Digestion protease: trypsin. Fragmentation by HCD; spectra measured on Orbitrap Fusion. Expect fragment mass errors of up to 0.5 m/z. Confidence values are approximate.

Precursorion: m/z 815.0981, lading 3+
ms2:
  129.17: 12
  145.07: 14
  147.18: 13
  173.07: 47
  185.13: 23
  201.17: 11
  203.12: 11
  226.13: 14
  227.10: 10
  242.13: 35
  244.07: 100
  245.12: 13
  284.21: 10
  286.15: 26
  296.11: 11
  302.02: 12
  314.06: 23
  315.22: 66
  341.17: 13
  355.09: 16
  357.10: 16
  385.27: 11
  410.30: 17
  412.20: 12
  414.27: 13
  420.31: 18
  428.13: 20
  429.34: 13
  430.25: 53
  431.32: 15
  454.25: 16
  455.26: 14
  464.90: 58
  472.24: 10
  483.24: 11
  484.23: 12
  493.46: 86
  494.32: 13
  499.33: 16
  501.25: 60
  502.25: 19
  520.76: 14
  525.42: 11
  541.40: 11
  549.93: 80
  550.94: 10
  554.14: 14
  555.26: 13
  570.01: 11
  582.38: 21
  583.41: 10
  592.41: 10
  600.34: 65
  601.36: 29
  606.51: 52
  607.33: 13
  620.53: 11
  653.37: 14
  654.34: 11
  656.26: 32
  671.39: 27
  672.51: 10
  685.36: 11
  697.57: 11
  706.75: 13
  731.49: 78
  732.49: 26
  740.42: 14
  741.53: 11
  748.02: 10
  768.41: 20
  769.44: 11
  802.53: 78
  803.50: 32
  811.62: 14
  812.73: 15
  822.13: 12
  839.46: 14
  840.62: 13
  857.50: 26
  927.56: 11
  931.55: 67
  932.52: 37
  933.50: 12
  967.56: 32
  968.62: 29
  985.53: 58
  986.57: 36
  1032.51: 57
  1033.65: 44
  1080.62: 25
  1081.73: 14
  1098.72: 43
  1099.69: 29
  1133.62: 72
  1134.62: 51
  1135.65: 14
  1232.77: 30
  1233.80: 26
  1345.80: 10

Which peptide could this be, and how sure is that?
TALQDAASVAGLLVTTEAMVADAPK, very high, 99%

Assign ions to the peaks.
y1-H2O+	129.17
a2+	145.07
y1+	147.18
b2+	173.07
y2+	244.07
b3+	286.15
y3+	315.22
y4-H2O+	412.20
b4+	414.27
y4+	430.25
y4+ isotope	431.32
y5-H2O+	483.24
y5-NH3+	484.23
y5+	501.25
y5+ isotope	502.25
b12++	549.93
y6-H2O+ or b6-H2O+	582.38
y6+ or b6+	600.34
b13++	606.51
b7-H2O+	653.37
b14++	656.26
b7+	671.39
b7+ isotope	672.51
b15-H2O++	697.57
y7+	731.49
y7+ isotope	732.49
b8-H2O+	740.42
b16-H2O++	748.02
y8+	802.53
y8+ isotope	803.50
b9-H2O+	839.46
b9+	857.50
y9+	931.55
y9+ isotope	932.52
b11+	985.53
b11+ isotope	986.57
y10+	1032.51
y10+ isotope	1033.65
b12-H2O+	1080.62
b12-H2O+ isotope	1081.73
b12+	1098.72
b12+ isotope	1099.69
y11+	1133.62
y11+ isotope	1134.62
y12+	1232.77
y12+ isotope	1233.80
y13+	1345.80

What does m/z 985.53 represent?
The ion observed at m/z 985.53 is b11+. It represents the first 11 residues (TALQDAASVAG), charge 1+.

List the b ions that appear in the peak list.
b2, b3, b4, b7, b9, b11, b12, b13 and b14.

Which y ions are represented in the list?
y1, y2, y3, y4, y5, y7, y8, y9, y10, y11, y12 and y13.

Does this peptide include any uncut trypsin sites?
None.